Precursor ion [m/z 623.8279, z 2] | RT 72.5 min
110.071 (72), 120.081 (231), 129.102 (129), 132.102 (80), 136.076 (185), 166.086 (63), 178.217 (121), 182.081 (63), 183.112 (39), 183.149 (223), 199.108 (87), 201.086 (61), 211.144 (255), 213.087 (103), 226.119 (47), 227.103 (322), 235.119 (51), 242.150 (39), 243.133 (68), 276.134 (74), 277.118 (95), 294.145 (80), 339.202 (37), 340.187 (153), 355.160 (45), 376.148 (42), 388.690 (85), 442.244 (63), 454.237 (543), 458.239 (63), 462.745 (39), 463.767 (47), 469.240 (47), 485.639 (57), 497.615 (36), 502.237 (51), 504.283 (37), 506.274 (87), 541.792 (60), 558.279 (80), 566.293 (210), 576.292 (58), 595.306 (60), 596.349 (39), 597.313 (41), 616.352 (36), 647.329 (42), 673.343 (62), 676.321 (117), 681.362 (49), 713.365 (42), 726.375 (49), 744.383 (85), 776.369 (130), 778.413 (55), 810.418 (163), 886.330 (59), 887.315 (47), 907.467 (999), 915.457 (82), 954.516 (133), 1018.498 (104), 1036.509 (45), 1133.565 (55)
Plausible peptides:
1) LPEPPFPHAEL - confident, 99%
Modified residues: none
Calculated monoisotopic mass: 1245.6394 Da
Bond coverage: 9 of 10
Protein: Integrator complex subunit 9 (INTS9, Q9NV88)
Residues: 357-367
Taxon: Homo sapiens
Fragment matches: y(1) at 132.102 | y(4) at 469.240 | y(5) at 566.293 | y(6) at 713.365 | y(7) at 810.418 | y(8) at 907.467 | y(8)²⁺ at 454.237 | y(9) at 1036.509 | y(10) at 1133.565 | b(2) at 211.144 | b(3) at 340.187 | b(6) at 681.362 | b(7) at 778.413 | b(8)²⁺ at 458.239 | b(10)²⁺ at 558.279 | y(2)-H2O at 243.133 | y(9)-H2O at 1018.498 | a(2) at 183.149 | internal PE-CO at 199.108 | internal AE at 201.086 | internal PE at 227.103 | internal PH at 235.119 | internal PPFPH at 576.292 | internal PPFPHA at 647.329 | imm. H at 110.071 | imm. F at 120.081
Probable co-eluting peptide: APKYHFPIQF, 2+, precursor 624.33. Ions: y(1) at 166.086 | y(2) at 294.145 | y(4) at 504.283 | b(5) at 597.313 | b(6) at 744.383 | b(8) at 954.516

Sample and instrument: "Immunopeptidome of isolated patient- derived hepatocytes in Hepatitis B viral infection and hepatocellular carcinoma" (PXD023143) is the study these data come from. The sample under study is from Homo sapiens. The sample: extract: HLA-I bound peptides (immunoprecipitation). Digestion: none; peptides measured without protease treatment. Tandem mass spectra were obtained on Orbitrap Fusion Lumos by means of HCD fragmentation.